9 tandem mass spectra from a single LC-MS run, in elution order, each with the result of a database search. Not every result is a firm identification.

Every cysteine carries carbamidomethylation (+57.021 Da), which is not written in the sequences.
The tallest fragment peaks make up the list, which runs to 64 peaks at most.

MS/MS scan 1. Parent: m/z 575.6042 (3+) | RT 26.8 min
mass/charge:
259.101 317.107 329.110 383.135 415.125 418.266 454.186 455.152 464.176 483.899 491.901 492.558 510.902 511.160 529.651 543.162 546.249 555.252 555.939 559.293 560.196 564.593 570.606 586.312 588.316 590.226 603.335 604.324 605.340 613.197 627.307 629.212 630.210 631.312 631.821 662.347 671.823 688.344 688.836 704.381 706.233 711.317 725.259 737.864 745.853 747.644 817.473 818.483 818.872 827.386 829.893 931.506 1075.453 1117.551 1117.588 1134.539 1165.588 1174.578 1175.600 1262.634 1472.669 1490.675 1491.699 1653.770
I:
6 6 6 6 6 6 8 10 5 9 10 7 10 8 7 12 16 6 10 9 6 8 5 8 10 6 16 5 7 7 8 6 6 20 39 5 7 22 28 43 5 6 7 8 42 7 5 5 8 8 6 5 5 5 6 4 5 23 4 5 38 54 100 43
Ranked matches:
#1 AYN[+0.9840]NSGGENITWNRK, tentative
#2 AYNN[+0.9840]SGGENITWNRK, tentative
The site of the modification is ambiguous.
From protein: SusC-like TonB-dependent receptor (Fjoh_0403, A5FMY7)
Precursor neutral mass: 1723.791 Da
Matched peaks, assuming the first: 259.101 -> int. NSG; 317.107 -> int. N[+0.9840]NS; 464.176 -> b4+; 559.293 -> y9++; 586.312 -> y4-NH3+; 590.226 -> b6-H2O+; 603.335 -> y4+; 631.312 -> y11++; 688.344 -> y12++; 704.381 -> y5+; 745.853 -> y13++; 817.473 -> y6+; 818.872 -> y14-NH3++; 827.386 -> y14++; 931.506 -> y7+; 1117.588 -> y9+; 1174.578 -> y10+; 1472.669 -> y13-H2O+; 1490.675 -> y13+; 1653.770 -> y14+

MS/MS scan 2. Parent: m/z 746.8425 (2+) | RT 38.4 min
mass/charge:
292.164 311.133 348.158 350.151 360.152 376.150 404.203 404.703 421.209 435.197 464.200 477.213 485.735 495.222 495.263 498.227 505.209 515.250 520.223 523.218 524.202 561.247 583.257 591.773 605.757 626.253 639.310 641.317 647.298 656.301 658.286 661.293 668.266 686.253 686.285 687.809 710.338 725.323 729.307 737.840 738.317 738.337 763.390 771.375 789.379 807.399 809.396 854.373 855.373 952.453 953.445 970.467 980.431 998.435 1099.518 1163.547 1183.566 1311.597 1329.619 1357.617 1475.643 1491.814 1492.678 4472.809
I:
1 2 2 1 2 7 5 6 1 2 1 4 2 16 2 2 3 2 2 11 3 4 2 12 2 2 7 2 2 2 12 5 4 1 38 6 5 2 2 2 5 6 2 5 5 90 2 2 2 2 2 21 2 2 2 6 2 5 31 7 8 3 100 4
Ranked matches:
#1 YFT[-18.0106]EYPAGSGQYK, good
Chemical formula: C71H93N15O21
Matched intensity: 81%
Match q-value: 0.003
From protein: RagB/SusD domain protein (Fjoh_0404, A5FMX2)
Precursor neutral mass: 1491.670 Da
Matched peaks: 292.164 -> y2-H2O+; 311.133 -> b2+; 376.150 -> int. T[-18.0106]EY; 404.203 -> y8++; 421.209 -> y3-NH3+; 477.213 -> y9-NH3++; 485.735 -> y9++; 495.222 -> a4+; 495.263 -> y4+; 498.227 -> int. PAGSGQ; 505.209 -> b4-H2O+; 523.218 -> b4+; 583.257 -> y11-NH3++; 591.773 -> y11++; 639.310 -> y6+; 656.301 -> y12-H2O++; 658.286 -> a5+; 668.266 -> b5-H2O+; 686.285 -> b5+; 710.338 -> y7+; 737.840 -> parent-H2O++; 738.337 -> parent-NH3++; 789.379 -> y8-H2O+; 807.399 -> y8+; 854.373 -> b7+; 952.453 -> y9-H2O+; 953.445 -> y9-NH3+; 970.467 -> y9+; 980.431 -> b9-H2O+; 998.435 -> b9+; 1099.518 -> y10+; 1311.597 -> y12-H2O+; 1329.619 -> y12+; 1492.678 -> parent+

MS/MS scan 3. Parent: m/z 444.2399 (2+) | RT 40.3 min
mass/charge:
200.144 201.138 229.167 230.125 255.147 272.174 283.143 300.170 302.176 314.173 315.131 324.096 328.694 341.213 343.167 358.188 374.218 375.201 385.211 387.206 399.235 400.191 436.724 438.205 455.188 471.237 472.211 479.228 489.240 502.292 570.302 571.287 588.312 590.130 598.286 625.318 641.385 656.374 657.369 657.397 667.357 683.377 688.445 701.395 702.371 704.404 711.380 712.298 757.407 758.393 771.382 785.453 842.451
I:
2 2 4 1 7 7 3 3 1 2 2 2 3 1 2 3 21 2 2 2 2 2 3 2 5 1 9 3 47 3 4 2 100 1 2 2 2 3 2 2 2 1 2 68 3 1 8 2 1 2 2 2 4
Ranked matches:
#1 WLVN[+0.9840]GAAR, good
Chemical formula: C40H62N12O11
Matched intensity: 71%
Precursor neutral mass: 886.465 Da
Matched peaks: 272.174 -> a2+; 300.170 -> b2+; 315.131 -> int. N[+0.9840]GAA; 374.218 -> y4+; 399.235 -> b3+; 472.211 -> y5-NH3+; 489.240 -> y5+; 571.287 -> b5+; 588.312 -> y6+; 701.395 -> y7+

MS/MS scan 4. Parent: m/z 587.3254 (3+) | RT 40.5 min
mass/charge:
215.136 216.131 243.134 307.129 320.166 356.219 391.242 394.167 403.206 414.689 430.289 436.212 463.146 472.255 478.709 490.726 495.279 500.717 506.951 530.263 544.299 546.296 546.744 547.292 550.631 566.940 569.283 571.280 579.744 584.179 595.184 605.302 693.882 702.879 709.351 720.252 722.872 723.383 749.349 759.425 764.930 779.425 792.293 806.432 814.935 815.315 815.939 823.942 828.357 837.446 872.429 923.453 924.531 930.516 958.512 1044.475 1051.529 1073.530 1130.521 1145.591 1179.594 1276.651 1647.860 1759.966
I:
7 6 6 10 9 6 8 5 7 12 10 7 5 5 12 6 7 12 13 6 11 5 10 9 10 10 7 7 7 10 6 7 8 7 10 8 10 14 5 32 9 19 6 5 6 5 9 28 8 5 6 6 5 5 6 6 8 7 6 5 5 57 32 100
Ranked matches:
#1 IEIKPQVDKYNIN[+0.9840]GK, fair
#2 IEIKPQVDKYN[+0.9840]INGK, speculative
The site of the modification is ambiguous.
From protein: Adenosylhomocysteinase (ahcY, A5FJK3)
Precursor neutral mass: 1758.954 Da
Matched peaks, assuming the first: 215.136 -> a2+; 243.134 -> b2+; 356.219 -> b3+; 546.296 -> y5+; 693.882 -> y12-H2O++; 702.879 -> y12++; 709.351 -> y6+; 759.425 -> y13++; 814.935 -> y14-H2O++; 823.942 -> y14++; 837.446 -> y7+; 1051.529 -> y9+; 1179.594 -> y10+; 1276.651 -> y11+; 1759.966 -> parent+

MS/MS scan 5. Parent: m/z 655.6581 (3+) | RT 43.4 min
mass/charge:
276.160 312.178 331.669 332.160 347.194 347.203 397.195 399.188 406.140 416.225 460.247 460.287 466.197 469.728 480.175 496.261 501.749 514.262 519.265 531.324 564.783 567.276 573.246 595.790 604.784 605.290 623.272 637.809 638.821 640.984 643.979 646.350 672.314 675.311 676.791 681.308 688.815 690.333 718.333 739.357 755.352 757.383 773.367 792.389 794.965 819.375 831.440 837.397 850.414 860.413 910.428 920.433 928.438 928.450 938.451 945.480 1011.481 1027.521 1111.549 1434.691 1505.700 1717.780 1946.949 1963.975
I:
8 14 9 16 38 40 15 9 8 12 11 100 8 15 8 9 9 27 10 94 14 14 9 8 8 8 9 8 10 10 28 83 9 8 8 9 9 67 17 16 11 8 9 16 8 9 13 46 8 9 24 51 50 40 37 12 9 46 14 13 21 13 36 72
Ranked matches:
#1 TKETTEFTVN[-17.0265]GQDALATR, fair
#2 TKETTEFTVNGQ[-17.0265]DALATR, speculative
The site of the modification is ambiguous.
Precursor neutral mass: 1963.952 Da
Matched peaks, assuming the first: 347.203 -> y3+; 416.225 -> y8++; 460.247 -> b4+; 460.287 -> y4+; 469.728 -> b8++; 514.262 -> y10++; 519.265 -> b9++; 531.324 -> y5+; 564.783 -> y11++; 646.350 -> y6+; 672.314 -> b6-H2O+; 690.333 -> b6+; 757.383 -> y7-NH3+; 819.375 -> b7-H2O+; 831.440 -> y8+; 837.397 -> b7+; 910.428 -> y9-H2O+; 920.433 -> b8-H2O+; 928.450 -> y9+; 938.451 -> b8+; 1027.521 -> y10+; 1111.549 -> y11-NH3+; 1505.700 -> b14+; 1717.780 -> y16-H2O+

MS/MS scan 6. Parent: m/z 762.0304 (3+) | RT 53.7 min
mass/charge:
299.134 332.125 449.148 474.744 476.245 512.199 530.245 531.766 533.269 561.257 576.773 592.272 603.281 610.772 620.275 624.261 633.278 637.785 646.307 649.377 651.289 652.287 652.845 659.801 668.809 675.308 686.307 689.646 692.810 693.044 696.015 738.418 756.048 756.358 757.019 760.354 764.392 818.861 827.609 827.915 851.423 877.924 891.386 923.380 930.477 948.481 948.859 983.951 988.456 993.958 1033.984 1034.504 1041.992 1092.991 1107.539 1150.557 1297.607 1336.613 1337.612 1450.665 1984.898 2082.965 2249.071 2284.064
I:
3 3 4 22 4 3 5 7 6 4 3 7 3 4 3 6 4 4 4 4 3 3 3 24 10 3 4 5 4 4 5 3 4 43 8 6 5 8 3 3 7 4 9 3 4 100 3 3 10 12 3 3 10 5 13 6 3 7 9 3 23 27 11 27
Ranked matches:
#1 VTVDDTNKNFSN[+0.9840]PSDFNLQK, speculative
#2 VTVDDTNKN[+0.9840]FSNPSDFNLQK, speculative
#3 VTVDDTN[+0.9840]KNFSNPSDFNLQK, speculative
The site of the modification is ambiguous.
From protein: TonB-linked outer membrane protein, SusC/RagA family (SAMN05444388_101374, A0A1M5GE35)
Precursor neutral mass: 2283.069 Da
Matched peaks, assuming the first: 474.744 -> y8++; 530.245 -> b5+; 649.377 -> y5+; 659.801 -> b12-H2O++; 668.809 -> b12++; 756.358 -> parent-NH3+++; 764.392 -> y6+; 851.423 -> y7+; 877.924 -> y15++; 930.477 -> y8-H2O+; 948.481 -> y8+; 983.951 -> y17-H2O++; 1033.984 -> y18-NH3++; 1092.991 -> y19++; 1150.557 -> y10+; 1297.607 -> y11+; 1336.613 -> b12+; 1337.612 -> b12+ isotope; 1984.898 -> y17+

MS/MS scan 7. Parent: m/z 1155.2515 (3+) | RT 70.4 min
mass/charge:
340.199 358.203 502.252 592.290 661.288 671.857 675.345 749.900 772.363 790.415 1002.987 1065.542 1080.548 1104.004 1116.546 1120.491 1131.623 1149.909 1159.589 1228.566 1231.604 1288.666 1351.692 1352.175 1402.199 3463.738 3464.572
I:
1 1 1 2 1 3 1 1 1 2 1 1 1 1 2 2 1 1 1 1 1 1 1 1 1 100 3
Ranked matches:
#1 TNGIFQTQADIDNYKNAAGVVIQPN[+0.9840]AKPGDFR, tentative
#2 TNGIFQTQADIDNYKNAAGVVIQ[+0.9840]PNAKPGDFR, speculative
The site of the modification is ambiguous.
Precursor neutral mass: 3462.733 Da
Matched peaks, assuming the first: 671.857 -> y12++; 749.900 -> y14++; 790.415 -> y7+; 1002.987 -> b19-H2O++; 1080.548 -> y20++; 1231.604 -> b23++; 1351.692 -> y25++; 1402.199 -> y26++

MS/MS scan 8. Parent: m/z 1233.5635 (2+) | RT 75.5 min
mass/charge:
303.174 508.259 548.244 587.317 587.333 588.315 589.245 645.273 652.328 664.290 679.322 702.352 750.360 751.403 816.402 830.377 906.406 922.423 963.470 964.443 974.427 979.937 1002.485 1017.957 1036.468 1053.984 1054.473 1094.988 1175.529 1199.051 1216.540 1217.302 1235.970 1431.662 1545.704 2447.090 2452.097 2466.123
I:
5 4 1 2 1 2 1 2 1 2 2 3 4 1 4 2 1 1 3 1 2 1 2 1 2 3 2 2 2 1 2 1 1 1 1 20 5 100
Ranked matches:
#1 VNFFGNAGNNFGTYFNN[+0.9840]GNIQR, fair
#2 VNFFGNAGNNFGTYFNNGN[+0.9840]IQR, speculative
The site of the modification is ambiguous.
From protein: Outer membrane receptor for ferrienterochelin and colicins (SAMN05444388_103236, A0A1M5KW87)
Precursor neutral mass: 2465.112 Da
Matched peaks, assuming the first: 303.174 -> y2+; 508.259 -> b4+; 548.244 -> b5-NH3+; 587.333 -> y5+; 679.322 -> b6+; 702.352 -> y6+; 750.360 -> b7+; 816.402 -> y7+; 830.377 -> y14++; 963.470 -> y8+; 979.937 -> y18++; 1175.529 -> y21-NH3++; 1431.662 -> y12+; 1545.704 -> y13+; 2466.123 -> parent+

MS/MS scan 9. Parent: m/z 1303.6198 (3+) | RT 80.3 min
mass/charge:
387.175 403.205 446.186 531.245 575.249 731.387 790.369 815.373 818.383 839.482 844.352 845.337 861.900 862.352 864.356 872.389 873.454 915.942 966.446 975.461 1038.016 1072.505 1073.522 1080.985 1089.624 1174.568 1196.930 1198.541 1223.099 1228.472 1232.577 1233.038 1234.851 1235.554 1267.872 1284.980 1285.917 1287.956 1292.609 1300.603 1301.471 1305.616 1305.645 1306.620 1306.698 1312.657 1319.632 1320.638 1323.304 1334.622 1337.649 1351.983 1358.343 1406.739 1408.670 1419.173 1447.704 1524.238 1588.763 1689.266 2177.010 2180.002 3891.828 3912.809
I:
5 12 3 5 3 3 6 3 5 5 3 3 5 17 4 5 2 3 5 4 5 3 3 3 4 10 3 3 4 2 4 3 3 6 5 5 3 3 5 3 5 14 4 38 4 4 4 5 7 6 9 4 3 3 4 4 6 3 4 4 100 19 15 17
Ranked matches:
#1 GN[+0.9840]SSVSNSQPLYVIDGIPMLNSGSGQPNDTFGSLAGGNR, fair
#2 GNSSVSNSQ[+0.9840]PLYVIDGIPMLNSGSGQPNDTFGSLAGGNR, speculative
#3 GNSSVSN[+0.9840]SQPLYVIDGIPMLNSGSGQPNDTFGSLAGGNR, speculative
The site of the modification is ambiguous.
From protein: TonB-linked outer membrane protein, SusC/RagA family (SAMN05444388_10228, A0A1M5IBV6)
Precursor neutral mass: 3907.838 Da
Matched peaks, assuming the first: 403.205 -> y4+; 446.186 -> b5+; 575.249 -> int. PNDTF; 731.387 -> y8+; 844.352 -> b9-H2O+; 845.337 -> b9-NH3+; 862.352 -> b9+; 966.446 -> y20-NH3++; 1235.554 -> b12+; 1305.616 -> y13+; 1306.620 -> a13+; 1334.622 -> b13+; 1337.649 -> y27++; 1419.173 -> y28++; 1447.704 -> b14+; 1524.238 -> y30++; 2177.010 -> y22+

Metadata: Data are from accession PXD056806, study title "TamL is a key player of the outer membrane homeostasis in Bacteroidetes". Source species: Flavobacterium johnsoniae. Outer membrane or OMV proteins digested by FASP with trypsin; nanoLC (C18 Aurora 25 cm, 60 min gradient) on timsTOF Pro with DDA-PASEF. Peptides were produced with trypsin as the protease. The measurements were made on timsTOF Pro.